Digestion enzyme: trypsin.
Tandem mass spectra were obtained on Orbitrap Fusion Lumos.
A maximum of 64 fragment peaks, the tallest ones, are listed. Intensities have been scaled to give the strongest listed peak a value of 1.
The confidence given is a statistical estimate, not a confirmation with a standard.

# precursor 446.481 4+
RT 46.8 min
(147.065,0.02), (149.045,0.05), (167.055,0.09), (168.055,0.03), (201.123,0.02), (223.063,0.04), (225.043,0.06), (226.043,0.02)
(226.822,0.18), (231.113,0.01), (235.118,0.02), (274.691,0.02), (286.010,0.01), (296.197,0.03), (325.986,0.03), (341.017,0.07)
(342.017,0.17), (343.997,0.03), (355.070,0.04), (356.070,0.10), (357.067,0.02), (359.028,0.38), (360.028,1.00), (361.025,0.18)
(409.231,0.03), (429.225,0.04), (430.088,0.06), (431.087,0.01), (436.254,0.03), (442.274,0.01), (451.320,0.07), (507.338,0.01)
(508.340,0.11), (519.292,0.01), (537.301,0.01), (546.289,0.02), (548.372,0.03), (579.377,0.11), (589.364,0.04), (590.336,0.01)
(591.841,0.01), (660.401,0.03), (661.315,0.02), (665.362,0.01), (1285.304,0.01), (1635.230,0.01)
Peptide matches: {"[TMTpro]-MTQFNPVDHPHR": "90%"}
Elemental formula: C72[13C]7H120N22[15N]2O21S; Intensity explained: 5%; Backbone bonds with an ion: 7 of 11; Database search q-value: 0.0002; Order taken from the database: F4-N5, P6-V7, P10-R12
Fragment annotation:
409.231 y3
429.225 y7^2+
436.254 b1
519.292 b2-18
537.301 b2
546.289 y4
661.315 y5
665.362 b3